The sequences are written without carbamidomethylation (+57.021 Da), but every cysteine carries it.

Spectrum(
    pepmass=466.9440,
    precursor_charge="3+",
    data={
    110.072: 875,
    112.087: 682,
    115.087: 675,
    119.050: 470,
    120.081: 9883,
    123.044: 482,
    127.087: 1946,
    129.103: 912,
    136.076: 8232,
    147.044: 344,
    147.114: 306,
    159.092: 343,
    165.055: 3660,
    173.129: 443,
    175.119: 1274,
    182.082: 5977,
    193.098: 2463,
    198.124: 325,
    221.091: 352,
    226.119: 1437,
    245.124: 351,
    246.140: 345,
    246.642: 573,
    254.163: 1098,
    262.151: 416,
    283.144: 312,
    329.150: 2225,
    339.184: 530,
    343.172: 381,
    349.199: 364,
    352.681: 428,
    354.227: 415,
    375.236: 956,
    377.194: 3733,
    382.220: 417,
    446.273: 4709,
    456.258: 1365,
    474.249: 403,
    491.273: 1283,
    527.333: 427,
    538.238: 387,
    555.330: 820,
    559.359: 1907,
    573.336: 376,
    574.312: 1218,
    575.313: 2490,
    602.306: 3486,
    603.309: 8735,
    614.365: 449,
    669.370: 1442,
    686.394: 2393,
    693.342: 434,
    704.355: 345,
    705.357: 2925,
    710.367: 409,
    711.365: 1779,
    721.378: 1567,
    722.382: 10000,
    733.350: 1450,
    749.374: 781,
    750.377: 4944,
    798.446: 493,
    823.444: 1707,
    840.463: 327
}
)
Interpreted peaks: 175.119 (y1+); 262.151 (y2+); 375.236 (y3+); 446.273 (y4+); 559.359 (y5+); 343.172 (b3+); 456.258 (b4+); 555.330 (b5+); 669.370 (b6+); 840.463 (b7+); 245.124 (y2-NH3+); 823.444 (b7-NH3+); 527.333 (a5+); 112.087 (R-NH3 immonium)
Call: RGEIVNK(carb)IAISR, probability 40%
Measured neutral mass: 1397.810 Da

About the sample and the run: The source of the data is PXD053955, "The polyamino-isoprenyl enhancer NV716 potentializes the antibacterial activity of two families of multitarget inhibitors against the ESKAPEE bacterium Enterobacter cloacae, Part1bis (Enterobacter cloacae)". Sample: Enterobacter cloacae. Experimental condition: strain: ATCC 23355; material: cell lysate; extract: streptavidin enrichment of click-labelled proteins. The digestion used trypsin. Instrument = Q Exactive Plus. Where isotope peaks gave a fragment's charge, it was converted to its singly charged m/z.